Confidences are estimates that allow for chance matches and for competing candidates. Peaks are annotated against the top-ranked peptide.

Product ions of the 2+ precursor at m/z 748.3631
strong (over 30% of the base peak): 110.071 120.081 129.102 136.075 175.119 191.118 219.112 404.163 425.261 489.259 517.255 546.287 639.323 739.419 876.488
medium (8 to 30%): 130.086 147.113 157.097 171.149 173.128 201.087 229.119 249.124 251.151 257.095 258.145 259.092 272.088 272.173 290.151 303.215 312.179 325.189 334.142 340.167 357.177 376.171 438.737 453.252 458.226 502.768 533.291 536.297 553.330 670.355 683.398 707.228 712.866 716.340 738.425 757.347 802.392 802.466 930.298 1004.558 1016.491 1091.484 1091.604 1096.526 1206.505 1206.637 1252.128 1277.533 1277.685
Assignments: y1+ +R at 175.119 | y2+ +H at 312.179 | y3+ +L at 425.261 | y4+ +Q at 553.330 | y5+ +W at 739.419 | y6++ +H at 438.737 | y8++ +GA at 502.768 | y9++ +S at 546.287 | y11++ +AD at 639.323 | b2+ +AF at 219.112 | b3+ +A at 290.151 | y4-NH3+ at 536.297 | a2+ at 191.118 | internal FAD at 334.142 | H immonium at 110.071 | F immonium at 120.081
Peptide: AFADSGAHWQLHR, probability 0.99
Modified residues: none
Precursor mass error: +0.0 ppm
Share of listed intensity explained: 44%
From protein: Steroid 17-alpha-hydroxylase/17,20 lyase (CYP17A1, P05093)
Residues the ladder does not order: A1-F2, G6-A7

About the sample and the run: Sample from Homo sapiens. Conditions of this sample: clinical group: histologically normal; time: adult; material: adrenal gland; extract: SDS-PAGE gel protein fractionation; method: gel fractionation, LTQ Orbitrap Elite; fraction: 22. How were the ions fragmented? By HCD.